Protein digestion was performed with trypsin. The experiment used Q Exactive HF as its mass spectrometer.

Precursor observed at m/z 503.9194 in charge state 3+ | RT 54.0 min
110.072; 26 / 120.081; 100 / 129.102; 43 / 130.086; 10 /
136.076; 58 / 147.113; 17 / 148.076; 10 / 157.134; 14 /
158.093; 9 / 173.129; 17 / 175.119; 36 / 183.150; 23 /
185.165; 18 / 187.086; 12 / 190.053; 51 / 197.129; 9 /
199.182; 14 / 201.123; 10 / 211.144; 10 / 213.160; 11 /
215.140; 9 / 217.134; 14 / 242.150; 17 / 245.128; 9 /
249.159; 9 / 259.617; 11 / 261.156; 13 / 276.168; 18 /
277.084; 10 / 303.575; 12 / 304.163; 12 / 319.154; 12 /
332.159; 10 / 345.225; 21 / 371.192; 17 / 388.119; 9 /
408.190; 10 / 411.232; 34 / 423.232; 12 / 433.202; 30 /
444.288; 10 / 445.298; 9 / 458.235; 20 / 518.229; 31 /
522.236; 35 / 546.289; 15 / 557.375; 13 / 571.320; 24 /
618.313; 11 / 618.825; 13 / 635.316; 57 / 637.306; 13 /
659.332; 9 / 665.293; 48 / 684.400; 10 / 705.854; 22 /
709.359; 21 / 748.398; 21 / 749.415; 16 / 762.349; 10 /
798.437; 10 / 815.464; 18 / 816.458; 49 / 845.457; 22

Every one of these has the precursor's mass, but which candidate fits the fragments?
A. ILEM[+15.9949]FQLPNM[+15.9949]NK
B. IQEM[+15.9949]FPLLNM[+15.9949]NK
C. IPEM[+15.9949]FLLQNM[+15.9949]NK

(B)
Matched b and y ions by option: 4 for A, 13 for B and 5 for C.

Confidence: very high
Ions assigned: immonium F = 120.081, y5+ = 635.316, b5+ = 665.293, y1-H2O+ = 129.102, y4+ = 522.236, b4+ = 518.229, y5-CH4SO+ = 571.320, y7+ = 845.457, y6+ = 748.398, y4-CH4SO+ = 458.235, y1+ = 147.113, b2+ = 242.150, b3+ = 371.192, y2+ = 261.156, y7++ = 423.232, y3+ = 408.190, y1-NH3+ = 130.086, y6-CH4SO+ = 684.400, b6+ = 762.349